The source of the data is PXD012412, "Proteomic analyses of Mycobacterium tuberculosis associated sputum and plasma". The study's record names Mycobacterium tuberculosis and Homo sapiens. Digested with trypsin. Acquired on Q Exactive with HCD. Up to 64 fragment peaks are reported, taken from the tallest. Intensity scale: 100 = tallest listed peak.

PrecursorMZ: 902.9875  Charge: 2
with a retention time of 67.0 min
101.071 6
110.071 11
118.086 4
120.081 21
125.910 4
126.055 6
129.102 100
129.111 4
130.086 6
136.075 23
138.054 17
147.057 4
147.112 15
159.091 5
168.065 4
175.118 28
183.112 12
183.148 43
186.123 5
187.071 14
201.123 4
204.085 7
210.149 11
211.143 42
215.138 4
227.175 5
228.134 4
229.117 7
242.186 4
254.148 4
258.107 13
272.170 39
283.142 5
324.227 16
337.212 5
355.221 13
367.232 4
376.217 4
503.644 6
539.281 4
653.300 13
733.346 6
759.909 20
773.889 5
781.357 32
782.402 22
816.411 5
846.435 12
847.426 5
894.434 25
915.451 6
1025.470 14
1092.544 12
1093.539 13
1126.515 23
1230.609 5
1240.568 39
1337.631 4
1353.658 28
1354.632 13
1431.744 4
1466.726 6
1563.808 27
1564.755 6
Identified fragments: y1+ +R (175.12), y5+ (653.30), y6+ +Q (781.36), y7+ +I (894.43), y8+ +M (1025.47), y9+ +T (1126.52), y10+ +N (1240.57), y11+ +L (1353.66), y12+ +L (1466.73), y13+ +P (1563.81), y13++ (782.40), y14++ +K (846.44), b2+ +LK (242.19), y13-NH3++ (773.89), internal PLL (324.23), imm(Q) (101.07), imm(Y) (136.08)
ID: LKPLLNTMIQSNYNR (0.99)
Elemental formula: C79H133N23O23S
Calculated monoisotopic mass: 1803.9665 Da
Mass error: -3.4 ppm
Cleavages seen: 11 of 14
Measured neutral mass: 1803.960 Da
Residues whose order the peaks leave open: S11-N14